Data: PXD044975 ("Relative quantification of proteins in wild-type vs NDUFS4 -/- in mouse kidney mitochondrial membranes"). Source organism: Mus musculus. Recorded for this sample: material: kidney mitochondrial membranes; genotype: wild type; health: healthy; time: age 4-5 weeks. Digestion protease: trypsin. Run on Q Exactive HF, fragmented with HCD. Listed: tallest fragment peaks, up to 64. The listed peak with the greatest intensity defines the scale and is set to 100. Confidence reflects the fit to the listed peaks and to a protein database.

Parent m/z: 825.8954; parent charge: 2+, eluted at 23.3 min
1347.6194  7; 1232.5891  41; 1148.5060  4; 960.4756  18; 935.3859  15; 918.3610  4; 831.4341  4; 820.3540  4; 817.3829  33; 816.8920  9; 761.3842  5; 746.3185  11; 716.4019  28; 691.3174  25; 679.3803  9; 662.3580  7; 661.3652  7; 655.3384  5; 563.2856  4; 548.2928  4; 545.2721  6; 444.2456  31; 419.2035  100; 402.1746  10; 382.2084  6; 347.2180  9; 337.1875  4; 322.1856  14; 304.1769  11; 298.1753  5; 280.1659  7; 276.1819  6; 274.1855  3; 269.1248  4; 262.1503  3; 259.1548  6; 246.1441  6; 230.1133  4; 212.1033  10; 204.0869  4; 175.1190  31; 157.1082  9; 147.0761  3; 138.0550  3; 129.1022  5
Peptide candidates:
  RFN[+0.9840]SANEDNVTQVR (99%)
Modified residues: deamidation on N3 | Monoisotopic mass: 1649.7758 Da | Matched intensity: 69% | Protein: Catalase (Cat, P24270) | Position in protein: 431-444 | Organism: Mus musculus | Measured neutral mass: 1649.776 Da | Order taken from the database: R1-F2, S4-N6, N9-V10, T11-Q12
Ions assigned: 157.1082 (y1-H2O), 175.1190 (y1), 212.1033 (TQ-H2O internal), 230.1133 (TQ internal), 274.1855 (y2), 276.1819 (a2), 304.1769 (b2), 402.1746 (b3-NH3), 419.2035 (b3), 691.3174 (b6), 716.4019 (y6), 816.8920 (parent-H2O++), 817.3829 (parent-NH3++), 820.3540 (b7), 831.4341 (y7), 918.3610 (b8-NH3), 935.3859 (b8), 960.4756 (y8), 1148.5060 (b10), 1232.5891 (y11), 1347.6194 (y12)